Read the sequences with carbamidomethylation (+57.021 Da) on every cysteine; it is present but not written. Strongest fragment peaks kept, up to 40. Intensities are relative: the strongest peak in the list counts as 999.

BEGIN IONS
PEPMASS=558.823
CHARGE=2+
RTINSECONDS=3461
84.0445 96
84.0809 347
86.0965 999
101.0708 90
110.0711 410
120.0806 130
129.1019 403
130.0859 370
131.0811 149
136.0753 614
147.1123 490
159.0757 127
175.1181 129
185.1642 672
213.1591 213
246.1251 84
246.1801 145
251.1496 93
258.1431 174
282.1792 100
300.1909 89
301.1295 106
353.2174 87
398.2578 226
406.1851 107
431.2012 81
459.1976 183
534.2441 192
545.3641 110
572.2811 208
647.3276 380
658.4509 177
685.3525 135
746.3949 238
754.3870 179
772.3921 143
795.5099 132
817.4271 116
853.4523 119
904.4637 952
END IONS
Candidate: SAYHLLSVVK (0.99)
Chemical formula: C52H85N13O14
Calculated mass: 1115.6339 Da
Cleavages seen: 7 of 9
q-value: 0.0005
Taxon: Mytilus edulis
Stretches of unproven order: S1-A2, L6-S7
Peak identities:
K-NH3 immonium	84.0809
L/I immonium	86.0965
H immonium	110.0711
y1-H2O	129.1019
y1-NH3	130.0859
a2	131.0811
Y immonium	136.0753
y1	147.1123
b2	159.0757
y2	246.1801
int. HL	251.1496
int. LSV-H2O	282.1792
int. LSV	300.1909
int. YH	301.1295
y7^2	398.2578
a4	431.2012
b4	459.1976
y5	545.3641
b5	572.2811
y6	658.4509
b7-H2O	754.3870
b7	772.3921
y7	795.5099
b8-H2O	853.4523

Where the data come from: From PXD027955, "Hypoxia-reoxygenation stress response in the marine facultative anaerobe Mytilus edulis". Taxon: Mytilus edulis. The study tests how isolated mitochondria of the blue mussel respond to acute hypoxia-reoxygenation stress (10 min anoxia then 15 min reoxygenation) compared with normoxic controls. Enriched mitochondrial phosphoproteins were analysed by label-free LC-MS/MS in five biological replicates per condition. The sample: material: digestive gland mitochondria; extract: phosphoprotein enrichment; treatment: normoxic control. Peptides were produced with trypsin as the protease. The measurements were made on Q Exactive.